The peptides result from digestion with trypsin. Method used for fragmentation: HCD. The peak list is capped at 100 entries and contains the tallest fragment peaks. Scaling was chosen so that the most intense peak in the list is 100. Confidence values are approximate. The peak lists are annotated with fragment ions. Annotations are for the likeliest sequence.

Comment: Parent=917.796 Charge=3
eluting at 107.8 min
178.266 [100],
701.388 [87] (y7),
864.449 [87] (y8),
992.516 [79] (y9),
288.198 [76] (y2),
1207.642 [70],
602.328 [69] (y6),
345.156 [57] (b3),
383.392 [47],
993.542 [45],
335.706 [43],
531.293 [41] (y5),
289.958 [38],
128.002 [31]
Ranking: {"TGWLVEIVNYNVENQQYVAAGDLR": 0.90}
PTMs: none | Formula: C123H187N33O39 | Theoretical neutral mass: 2750.3664 Da | Matched intensity: 57% | Bonds covered: 7 of 23 | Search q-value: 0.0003 | Neutral mass: 2750.366 Da